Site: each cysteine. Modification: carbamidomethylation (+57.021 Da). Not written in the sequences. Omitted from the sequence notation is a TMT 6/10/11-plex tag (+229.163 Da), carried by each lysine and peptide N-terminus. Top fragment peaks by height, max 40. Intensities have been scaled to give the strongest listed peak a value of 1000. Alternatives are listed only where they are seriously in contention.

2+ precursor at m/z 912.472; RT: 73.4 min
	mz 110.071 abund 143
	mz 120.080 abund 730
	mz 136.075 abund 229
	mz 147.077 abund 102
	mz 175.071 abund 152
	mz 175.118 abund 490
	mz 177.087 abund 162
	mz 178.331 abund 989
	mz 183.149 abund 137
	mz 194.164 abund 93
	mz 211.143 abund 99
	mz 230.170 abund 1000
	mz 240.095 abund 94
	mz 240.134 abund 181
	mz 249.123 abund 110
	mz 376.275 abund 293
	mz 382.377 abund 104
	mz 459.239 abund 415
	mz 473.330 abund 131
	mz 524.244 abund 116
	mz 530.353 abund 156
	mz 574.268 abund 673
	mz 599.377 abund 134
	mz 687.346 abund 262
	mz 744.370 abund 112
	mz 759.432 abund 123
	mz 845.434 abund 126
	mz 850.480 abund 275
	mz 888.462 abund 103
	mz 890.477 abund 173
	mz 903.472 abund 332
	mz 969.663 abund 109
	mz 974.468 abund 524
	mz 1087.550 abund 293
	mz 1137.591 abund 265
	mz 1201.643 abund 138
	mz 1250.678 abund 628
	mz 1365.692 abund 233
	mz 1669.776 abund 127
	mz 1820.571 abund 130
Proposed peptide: GGDDLGTEIANTLYR, probability 99%
Modified residues: only the fixed ones
Molecular formula: C75[13C]4H127N20[15N]O28
Theoretical neutral mass: 1822.9264 Da
Intensity explained: 55%
Cleavages seen: 8 of 14
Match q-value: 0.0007
Protein's organism: Homo sapiens
Precursor neutral mass: 1822.929 Da
Order taken from the database: G1-D3, A10-Y14
Identified fragments: 175.118 (y1), 850.480 (y7), 1137.591 (y10), 1250.678 (y11), 1365.692 (y12), 459.239 (b3), 574.268 (b4), 687.346 (b5), 744.370 (b6), 845.434 (b7), 974.468 (b8), 1087.550 (b9), 903.472 (precursor-H2O++), 136.075 (imm(Y)), 230.170 (intact tag)

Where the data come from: Sampled organism(s): Homo sapiens. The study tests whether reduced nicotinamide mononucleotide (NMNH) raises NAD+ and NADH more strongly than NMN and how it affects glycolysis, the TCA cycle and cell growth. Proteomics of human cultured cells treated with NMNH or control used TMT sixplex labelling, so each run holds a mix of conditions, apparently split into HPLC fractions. Sample conditions: material: cultured cells. The digest was prepared with trypsin. The fragmentation method was HCD, and the measurements were made on Orbitrap Fusion Lumos.